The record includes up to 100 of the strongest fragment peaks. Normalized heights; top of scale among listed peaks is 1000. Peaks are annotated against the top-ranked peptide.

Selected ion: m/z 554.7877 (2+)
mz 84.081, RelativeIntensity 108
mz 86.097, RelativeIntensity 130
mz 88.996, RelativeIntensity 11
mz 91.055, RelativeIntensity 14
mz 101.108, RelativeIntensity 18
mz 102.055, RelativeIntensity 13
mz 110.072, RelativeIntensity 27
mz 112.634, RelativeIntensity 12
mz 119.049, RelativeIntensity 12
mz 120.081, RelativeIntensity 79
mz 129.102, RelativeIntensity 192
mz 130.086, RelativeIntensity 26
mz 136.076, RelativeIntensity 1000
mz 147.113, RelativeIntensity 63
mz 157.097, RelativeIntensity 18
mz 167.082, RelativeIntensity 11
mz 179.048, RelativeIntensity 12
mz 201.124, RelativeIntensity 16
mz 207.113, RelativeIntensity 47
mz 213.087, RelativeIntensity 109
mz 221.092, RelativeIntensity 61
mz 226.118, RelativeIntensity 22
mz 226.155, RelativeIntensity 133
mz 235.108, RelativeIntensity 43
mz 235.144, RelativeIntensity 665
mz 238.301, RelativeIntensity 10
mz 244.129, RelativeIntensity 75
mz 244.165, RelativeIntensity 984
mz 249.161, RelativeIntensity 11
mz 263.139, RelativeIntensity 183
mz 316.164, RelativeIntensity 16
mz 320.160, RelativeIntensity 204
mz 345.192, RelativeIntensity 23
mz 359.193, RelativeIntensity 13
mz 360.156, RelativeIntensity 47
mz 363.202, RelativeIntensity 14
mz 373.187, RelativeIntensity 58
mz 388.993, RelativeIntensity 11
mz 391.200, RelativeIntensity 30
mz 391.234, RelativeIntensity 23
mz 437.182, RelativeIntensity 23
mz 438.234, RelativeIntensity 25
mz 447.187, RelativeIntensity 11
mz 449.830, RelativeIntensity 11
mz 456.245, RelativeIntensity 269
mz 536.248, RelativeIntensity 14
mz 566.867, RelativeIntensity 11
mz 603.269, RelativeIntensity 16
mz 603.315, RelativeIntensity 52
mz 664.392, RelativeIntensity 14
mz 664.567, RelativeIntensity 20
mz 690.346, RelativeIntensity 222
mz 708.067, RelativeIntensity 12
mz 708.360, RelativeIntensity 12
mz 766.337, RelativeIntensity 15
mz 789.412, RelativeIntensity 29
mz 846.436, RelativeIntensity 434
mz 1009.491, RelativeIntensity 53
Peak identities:
| m/z | ion |
|---|---|
| 84.081 | imm(K-NH3) |
| 101.108 | imm(K) |
| 120.081 | imm(F) |
| 129.102 | y1-H2O |
| 130.086 | y1-NH3 |
| 136.076 | imm(Y) |
| 147.113 | y1 |
| 157.097 | internal GV |
| 207.113 | internal SF-CO |
| 213.087 | internal PD |
| 221.092 | internal YG |
| 226.118 | internal GVS-H2O |
| 226.155 | y2-H2O |
| 235.108 | internal SF |
| 235.144 | a2 |
| 244.129 | internal GVS |
| 244.165 | y2 |
| 263.139 | b2 |
| 320.160 | b3 |
| 359.193 | y3 |
| 360.156 | internal FPD |
| 391.200 | internal GVSF |
| 438.234 | y4-H2O |
| 447.187 | internal SFPD |
| 456.245 | y4 |
| 603.315 | y5 |
| 690.346 | y6 |
| 789.412 | y7 |
| 846.436 | y8 |
| 1009.491 | y9 |
Suggested sequence: VYGVSFPDPK, probability 0.99
Molecular formula: C53H77N11O15; Calculated monoisotopic mass: 1107.5601 Da; Matched intensity: 90%; Cleavages seen: 9 of 9; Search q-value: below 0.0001; From protein: threonine--tRNA ligase (A0A5K4F761); Protein positions: 268-277

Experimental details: Sample origin: Schistosoma mansoni. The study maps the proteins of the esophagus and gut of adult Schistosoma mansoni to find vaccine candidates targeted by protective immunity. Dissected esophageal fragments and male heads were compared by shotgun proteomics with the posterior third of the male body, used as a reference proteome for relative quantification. Adult worms perfused from mice at 45 days, fixed in RNAlater, microdissected; sonicated, RapiGest denaturation, reduction/alkylation, trypsin digestion; nano-LC-MS/MS DDA on Q Exactive HF, Orbitrap Fusion (CID/HCD) or Q Exactive (geLC). Sample details: material: esophageal fragment; time: adult, 45 days after mouse infection. Proteins were cut into peptides with trypsin.